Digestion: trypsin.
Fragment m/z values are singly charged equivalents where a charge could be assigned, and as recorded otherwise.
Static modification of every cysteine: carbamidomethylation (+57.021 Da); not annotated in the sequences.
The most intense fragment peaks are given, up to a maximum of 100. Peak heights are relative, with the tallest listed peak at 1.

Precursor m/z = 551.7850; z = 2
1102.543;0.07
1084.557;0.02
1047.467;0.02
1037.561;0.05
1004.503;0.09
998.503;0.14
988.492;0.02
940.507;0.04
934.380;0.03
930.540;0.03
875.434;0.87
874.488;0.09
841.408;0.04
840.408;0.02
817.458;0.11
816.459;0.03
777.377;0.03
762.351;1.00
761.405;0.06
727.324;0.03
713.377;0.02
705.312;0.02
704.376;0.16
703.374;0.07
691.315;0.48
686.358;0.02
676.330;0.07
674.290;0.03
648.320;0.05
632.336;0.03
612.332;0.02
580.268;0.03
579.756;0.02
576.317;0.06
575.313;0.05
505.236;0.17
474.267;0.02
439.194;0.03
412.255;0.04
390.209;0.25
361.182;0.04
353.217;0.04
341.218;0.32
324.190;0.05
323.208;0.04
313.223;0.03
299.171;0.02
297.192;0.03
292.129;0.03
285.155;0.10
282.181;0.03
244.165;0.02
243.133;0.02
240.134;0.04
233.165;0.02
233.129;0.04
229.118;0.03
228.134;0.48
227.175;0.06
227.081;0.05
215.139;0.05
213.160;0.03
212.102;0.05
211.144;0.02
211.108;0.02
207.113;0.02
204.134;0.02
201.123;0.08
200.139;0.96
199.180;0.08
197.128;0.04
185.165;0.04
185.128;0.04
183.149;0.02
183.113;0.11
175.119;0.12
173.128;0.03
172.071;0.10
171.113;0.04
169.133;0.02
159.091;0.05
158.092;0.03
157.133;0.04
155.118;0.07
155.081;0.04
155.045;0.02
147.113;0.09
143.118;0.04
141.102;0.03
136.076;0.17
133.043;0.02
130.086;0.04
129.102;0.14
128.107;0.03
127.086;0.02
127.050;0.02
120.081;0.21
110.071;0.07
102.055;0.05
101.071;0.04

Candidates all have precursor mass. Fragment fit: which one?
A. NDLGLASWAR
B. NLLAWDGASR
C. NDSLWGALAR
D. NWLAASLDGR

Option B: NLLAWDGASR.

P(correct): 99%
Ion assignments: 175.119 = y1, 390.209 = y4, 505.236 = y5, 691.315 = y6, 762.351 = y7, 875.434 = y8, 228.134 = b2, 341.218 = b3, 412.255 = b4, 158.092 = y1-NH3, 674.290 = y6-NH3, 211.108 = b2-NH3, 323.208 = b3-H2O, 324.190 = b3-NH3, 200.139 = a2, 313.223 = a3, 157.133 = int LA-CO, 185.128 = int LA, 199.180 = int LL-CO, 227.175 = int LL, 159.091 = imm. W